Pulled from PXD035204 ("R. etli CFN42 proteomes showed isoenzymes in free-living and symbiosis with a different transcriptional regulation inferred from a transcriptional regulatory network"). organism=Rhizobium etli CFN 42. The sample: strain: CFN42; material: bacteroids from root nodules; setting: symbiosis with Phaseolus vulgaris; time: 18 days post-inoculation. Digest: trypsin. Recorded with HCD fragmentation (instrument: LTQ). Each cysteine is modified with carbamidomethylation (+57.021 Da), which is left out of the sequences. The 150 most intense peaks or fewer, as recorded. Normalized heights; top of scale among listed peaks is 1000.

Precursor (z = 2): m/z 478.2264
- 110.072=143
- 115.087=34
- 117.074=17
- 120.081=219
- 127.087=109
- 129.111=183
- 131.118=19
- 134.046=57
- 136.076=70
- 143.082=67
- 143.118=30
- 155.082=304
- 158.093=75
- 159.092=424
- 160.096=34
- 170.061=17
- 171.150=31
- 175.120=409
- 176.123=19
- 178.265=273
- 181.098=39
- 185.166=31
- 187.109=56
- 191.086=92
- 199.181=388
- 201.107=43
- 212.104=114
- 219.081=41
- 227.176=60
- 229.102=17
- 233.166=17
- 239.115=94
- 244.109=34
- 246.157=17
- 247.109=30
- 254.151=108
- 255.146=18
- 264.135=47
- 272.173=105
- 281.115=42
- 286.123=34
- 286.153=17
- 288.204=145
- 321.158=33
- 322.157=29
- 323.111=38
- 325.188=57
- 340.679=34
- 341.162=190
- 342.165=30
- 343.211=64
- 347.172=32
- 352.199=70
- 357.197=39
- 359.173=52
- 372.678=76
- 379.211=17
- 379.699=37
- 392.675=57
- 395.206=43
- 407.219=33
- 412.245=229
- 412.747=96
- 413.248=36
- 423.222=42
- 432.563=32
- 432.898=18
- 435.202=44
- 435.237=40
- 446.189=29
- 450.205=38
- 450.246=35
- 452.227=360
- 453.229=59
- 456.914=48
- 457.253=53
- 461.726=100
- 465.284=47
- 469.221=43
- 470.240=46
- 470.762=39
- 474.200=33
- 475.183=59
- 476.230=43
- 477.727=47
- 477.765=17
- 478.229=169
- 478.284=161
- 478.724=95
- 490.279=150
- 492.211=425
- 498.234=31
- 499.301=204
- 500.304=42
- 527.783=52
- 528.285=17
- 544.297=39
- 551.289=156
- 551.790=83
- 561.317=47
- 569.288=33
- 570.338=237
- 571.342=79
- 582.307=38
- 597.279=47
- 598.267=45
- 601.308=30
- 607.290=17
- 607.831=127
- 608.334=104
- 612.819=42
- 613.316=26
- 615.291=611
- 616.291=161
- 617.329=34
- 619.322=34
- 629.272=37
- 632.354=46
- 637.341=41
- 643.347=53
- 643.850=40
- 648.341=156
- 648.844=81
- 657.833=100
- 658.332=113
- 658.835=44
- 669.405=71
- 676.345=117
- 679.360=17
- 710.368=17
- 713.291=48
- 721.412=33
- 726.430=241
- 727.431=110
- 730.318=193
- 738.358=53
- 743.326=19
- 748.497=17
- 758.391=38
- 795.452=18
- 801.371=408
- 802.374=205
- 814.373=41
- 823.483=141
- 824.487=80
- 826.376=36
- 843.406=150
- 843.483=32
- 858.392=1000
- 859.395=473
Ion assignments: 127.087 a2, 136.076 imm(Y), 155.082 b2, 158.093 y1-NH3, 159.092 imm(W), 160.096 imm(W) 13C, 175.120 y1, 176.123 y1 13C, 321.158 y2-NH3, 341.162 b3, 342.165 b3 13C, 392.675 y6-NH3^2, 395.206 y3, 435.202 y4-NH3, 452.227 y4, 453.229 y4 13C, 469.221 precursor-H2O^2, 478.229 precursor^2, 598.267 y5-NH3, 615.291 y5, 616.291 y5 13C, 801.371 y6, 802.374 y6 13C, 858.392 y7, 859.395 y7 13C
Best candidate: PGWYGGYR
Certainty: almost certain, 99%
Chemical formula: C46H58N12O11 | Theoretical neutral mass: 954.4348 Da | Mass error: +3.6 ppm | Share of listed intensity explained: 38% | Bonds covered: 6 of 7 | Protein's organism: Rhizobium etli | Order taken from the database: G6-Y7